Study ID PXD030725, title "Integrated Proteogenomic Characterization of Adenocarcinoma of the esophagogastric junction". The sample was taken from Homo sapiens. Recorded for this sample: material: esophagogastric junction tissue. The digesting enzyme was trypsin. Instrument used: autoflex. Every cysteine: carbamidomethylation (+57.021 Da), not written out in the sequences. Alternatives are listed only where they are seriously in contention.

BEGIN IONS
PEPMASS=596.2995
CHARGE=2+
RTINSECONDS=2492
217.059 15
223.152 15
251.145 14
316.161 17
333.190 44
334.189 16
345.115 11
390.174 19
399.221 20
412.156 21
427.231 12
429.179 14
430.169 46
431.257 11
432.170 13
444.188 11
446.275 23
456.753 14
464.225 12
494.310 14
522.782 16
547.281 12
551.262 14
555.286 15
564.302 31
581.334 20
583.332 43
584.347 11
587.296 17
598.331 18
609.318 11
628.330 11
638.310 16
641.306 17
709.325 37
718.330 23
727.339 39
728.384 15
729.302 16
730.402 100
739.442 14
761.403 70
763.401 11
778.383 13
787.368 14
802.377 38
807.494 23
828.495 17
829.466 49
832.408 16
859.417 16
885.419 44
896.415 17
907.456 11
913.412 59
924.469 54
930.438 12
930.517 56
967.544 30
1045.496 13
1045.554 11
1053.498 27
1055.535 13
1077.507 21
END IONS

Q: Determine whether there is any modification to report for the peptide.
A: Yes. Modification list: oxidation on M1.

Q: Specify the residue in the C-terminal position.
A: Lysine (K).

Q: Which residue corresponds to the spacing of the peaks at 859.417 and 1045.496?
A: The two peaks differ by 186.079; this matches tryptophan (W), residue mass 186.079.

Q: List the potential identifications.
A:
  M(+15.99)NTVFHIWK (confidence 99%)

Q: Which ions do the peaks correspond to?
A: 316.161 is y_2-NH3 | 333.190 is y_2 | 444.188 is b_4-H2O | 446.275 is y_3 | 456.753 is y_7-H2O^2+ | 522.782 is y_8^2+ | 564.302 is parent-CH4SO^2+ | 583.332 is y_4 | 587.296 is parent-H2O^2+ | 729.302 is b_6-NH3 | 730.402 is y_5 | 829.466 is y_6 | 859.417 is b_7 | 930.517 is y_7 | 1045.496 is b_8